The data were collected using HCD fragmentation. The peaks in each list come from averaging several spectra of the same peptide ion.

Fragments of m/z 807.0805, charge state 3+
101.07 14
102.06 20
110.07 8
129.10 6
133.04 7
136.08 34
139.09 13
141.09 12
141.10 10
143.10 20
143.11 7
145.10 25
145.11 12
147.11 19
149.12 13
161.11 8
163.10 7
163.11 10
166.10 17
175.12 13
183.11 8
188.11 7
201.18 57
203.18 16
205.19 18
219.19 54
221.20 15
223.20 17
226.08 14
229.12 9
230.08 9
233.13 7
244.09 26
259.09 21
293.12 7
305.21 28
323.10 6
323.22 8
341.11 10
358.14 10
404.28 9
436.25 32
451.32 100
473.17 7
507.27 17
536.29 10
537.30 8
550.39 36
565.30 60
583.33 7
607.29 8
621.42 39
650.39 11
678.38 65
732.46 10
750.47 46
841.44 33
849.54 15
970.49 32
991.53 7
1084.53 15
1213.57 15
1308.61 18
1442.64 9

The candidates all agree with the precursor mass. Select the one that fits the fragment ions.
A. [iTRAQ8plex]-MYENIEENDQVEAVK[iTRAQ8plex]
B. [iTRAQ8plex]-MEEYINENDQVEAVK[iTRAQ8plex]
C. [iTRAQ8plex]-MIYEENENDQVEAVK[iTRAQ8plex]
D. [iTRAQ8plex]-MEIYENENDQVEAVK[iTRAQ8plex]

Option: D; peptide: [iTRAQ8plex]-MEIYENENDQVEAVK[iTRAQ8plex].

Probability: 99%
Peaks accounted for:
immonium Q	101.07
immonium E	102.06
immonium Y	136.08
internal EN-H2O	226.08
internal VE	229.12
internal ND	230.08
internal EN	244.09
internal YE	293.12
whole tag	305.21
internal NEN	358.14
b1	436.25
y1	451.32
internal NEND	473.17
a2	537.30
y2	550.39
b2	565.30
y3	621.42
a3	650.39
b3	678.38
y4-H2O	732.46
y4	750.47
b4	841.44
y5	849.54
b5	970.49
b6	1084.53
b7	1213.57
b9	1442.64